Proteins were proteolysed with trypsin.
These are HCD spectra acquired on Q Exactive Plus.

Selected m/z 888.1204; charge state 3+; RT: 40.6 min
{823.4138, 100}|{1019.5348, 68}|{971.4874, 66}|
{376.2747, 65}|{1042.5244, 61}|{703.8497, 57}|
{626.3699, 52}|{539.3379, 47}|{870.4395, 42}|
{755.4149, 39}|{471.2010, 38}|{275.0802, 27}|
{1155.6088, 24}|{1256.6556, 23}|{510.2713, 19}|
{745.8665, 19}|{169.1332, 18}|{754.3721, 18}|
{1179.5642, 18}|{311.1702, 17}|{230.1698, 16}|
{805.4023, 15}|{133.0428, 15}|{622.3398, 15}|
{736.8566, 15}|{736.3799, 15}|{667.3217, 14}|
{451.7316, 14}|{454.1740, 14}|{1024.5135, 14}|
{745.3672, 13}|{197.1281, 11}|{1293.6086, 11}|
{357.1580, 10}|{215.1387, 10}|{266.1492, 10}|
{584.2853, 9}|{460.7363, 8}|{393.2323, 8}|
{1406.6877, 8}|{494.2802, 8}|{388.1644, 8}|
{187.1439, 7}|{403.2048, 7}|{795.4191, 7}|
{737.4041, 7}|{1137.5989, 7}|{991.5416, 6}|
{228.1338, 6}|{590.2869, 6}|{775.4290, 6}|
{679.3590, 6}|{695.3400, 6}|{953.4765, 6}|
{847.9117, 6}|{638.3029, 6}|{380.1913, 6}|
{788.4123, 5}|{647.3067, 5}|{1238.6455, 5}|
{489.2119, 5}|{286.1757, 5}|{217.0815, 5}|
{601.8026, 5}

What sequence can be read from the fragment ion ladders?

Taking the precursor at m/z 888.1204 with its charge of 3+, we get a neutral mass of 2661.339 Da.

y-ion series, C-terminus onward, starting at 19.018 (water plus a proton):
y1 376.2747: +357.2569 = K(+229.16)
y2 539.3379: +163.0632 = Y
y3 626.3699: +87.0320 = S
y4 755.4149: +129.0450 = E
y5 870.4395: +115.0246 = D
y6 971.4874: +101.0479 = T
y7 1042.5244: +71.0370 = A
y8 1155.6088: +113.0844 = L/I
y9 1256.6556: +101.0468 = T
What is left from the last y ion to MH+: 1405.69 = a stretch that the mass alone does not identify

Reading the b ions from the N-terminus, with a proton (1.007) as the start:
b1 393.2323: +392.2250 = Y with the terminal +229.16
b2 494.2802: +101.0479 = T
b3 622.3398: +128.0596 = Q
b4 679.3590: +57.0192 = G
b5 736.3799: +57.0209 = G
b6 823.4138: +87.0339 = S
b8 1019.5348: +196.1210 = a gap that may be P + V (this step gives no order)
b9 1179.5642: +160.0294 = C(+57.02)
b10 1293.6086: +114.0444 = N
b11 1406.6877: +113.0791 = L/I

Result: (tmt)-YTQGGS{196.1210}C(cam)NLTLATDESYK(tmt), incomplete where a mass is shown. L = Leu or Ile.

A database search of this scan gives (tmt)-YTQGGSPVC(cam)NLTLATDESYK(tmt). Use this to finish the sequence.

- PV: calculated 196.121, observed 196.1210
The whole peptide comes to 2661.336 Da, against 2661.339 measured.

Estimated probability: 99%
Labelled peaks:
133.0428: Imm-C(cam)
169.1332: internal PV-CO
187.1439: internal LT-CO
197.1281: internal PV
215.1387: internal LT
217.0815: internal TD
228.1338: internal NL
230.1698: cleaved tag
275.0802: internal C(cam)N
286.1757: internal TLA
357.1580: internal PVC(cam)
376.2747: y1
388.1644: internal C(cam)NL
393.2323: b1
471.2010: internal PVC(cam)N
489.2119: internal C(cam)NLT
494.2802: b2
539.3379: y2
584.2853: internal PVC(cam)NL
622.3398: b3
626.3699: y3
679.3590: b4
736.3799: b5
737.4041: y4-H2O
755.4149: y4
795.4191: a6
805.4023: b6-H2O
823.4138: b6
870.4395: y5
953.4765: y6-H2O
971.4874: y6
991.5416: a8
1019.5348: b8
1024.5135: y7-H2O
1042.5244: y7
1137.5989: y8-H2O
1155.6088: y8
1179.5642: b9
1238.6455: y9-H2O
1256.6556: y9
1293.6086: b10
1406.6877: b11